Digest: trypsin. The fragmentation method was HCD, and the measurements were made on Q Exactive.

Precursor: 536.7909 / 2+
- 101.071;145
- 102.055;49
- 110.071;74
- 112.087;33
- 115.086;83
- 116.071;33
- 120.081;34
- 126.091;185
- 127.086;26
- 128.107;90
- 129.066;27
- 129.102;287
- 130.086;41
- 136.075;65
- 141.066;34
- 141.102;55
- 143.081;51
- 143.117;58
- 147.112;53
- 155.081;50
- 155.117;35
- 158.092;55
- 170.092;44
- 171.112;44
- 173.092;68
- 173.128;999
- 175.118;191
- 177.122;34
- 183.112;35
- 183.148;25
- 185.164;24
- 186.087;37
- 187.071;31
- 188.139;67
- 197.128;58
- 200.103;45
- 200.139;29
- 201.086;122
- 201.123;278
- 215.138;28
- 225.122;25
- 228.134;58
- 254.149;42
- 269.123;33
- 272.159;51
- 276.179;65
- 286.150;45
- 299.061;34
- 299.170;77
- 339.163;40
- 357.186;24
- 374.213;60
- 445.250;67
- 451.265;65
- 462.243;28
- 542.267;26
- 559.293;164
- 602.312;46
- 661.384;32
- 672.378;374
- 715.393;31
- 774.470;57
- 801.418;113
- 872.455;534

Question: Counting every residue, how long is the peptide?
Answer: Residues: 10.

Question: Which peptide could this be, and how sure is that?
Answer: TVAELNAAQR
Est. probability: 0.99
Also possible: n/a

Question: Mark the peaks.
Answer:
y1+	175.118
y3+	374.213
y4+	445.250
y5+	559.293
y6+	672.378
y7+	801.418
y8+	872.455
b2+	201.123
b3+	272.159
y1-NH3+	158.092
y2-NH3+	286.150
y3-NH3+	357.186
y5-NH3+	542.267
b2-H2O+	183.112
b3-H2O+	254.149
a2+	173.128
int. AA-CO	115.086
int. AA	143.081
int. VA-CO	143.117
int. VA	171.112
int. AE-CO	173.092
int. NA	186.087
int. AQ	200.103
int. LN-CO	200.139
int. AE	201.086
int. LN	228.134
int. LNA	299.170
imm(Q)	101.071
imm(E)	102.055
imm(R-NH3)	112.087

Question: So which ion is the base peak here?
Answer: Peak m/z 173.128 -> a2+: the first 2 residues (TV), charge 1+, minus CO.

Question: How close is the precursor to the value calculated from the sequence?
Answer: The calculated value is m/z 536.7909, and the resulting error is 0.0 ppm.

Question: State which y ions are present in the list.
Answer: y1, y3, y4, y5, y6, y7 and y8.

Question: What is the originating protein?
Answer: BMA-MBF-1 (bma-mbf-1, A0A0H5SBF1), residues 31 to 40.